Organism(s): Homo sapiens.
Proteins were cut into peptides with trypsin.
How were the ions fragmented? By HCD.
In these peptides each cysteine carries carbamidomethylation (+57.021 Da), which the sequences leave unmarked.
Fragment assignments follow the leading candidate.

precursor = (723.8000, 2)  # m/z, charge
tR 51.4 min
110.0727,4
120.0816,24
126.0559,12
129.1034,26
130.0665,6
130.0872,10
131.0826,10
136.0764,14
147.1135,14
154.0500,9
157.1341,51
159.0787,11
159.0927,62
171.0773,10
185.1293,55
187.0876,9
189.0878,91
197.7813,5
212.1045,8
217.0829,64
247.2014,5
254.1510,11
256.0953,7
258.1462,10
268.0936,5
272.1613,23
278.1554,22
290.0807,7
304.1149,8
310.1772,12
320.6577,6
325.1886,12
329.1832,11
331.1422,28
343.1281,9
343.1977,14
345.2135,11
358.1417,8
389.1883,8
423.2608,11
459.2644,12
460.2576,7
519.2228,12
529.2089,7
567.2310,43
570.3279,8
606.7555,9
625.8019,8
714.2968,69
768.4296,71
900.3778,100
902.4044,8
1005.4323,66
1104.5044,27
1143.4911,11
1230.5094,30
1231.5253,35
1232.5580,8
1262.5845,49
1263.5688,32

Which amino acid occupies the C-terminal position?
Lysine [K].

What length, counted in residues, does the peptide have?
Its length is 11 residues.

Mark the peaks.
147.1135 = y1 +K | 278.1554 = y2 +M | 567.2310 = y4 +CQ[+0.9840] | 714.2968 = y5 +F | 900.3778 = y6 +W | 1143.4911 = y8 +GW | 1230.5094 = y9 +S | 217.0829 = b2 +SE | 304.1149 = b3 +S | 129.1034 = y1-18 | 130.0872 = y1-17 | 389.1883 = y3-18 | 606.7555 = y9-18^2 | 343.1281 = b4-18 | 529.2089 = b5-18 | 189.0878 = a2 | 290.0807 = int(CQ[+0.9840]) | 331.1422 = int(SGW) | 120.0816 = immonium F | 159.0927 = immonium W

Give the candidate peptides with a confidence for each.
SESGWWFCQ[+0.9840]MK - 99%

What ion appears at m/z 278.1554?
The peak at m/z 278.1554 belongs to y2, i.e. the last 2 residues (MK), charge 1+.

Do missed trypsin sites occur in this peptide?
No missed cleavages.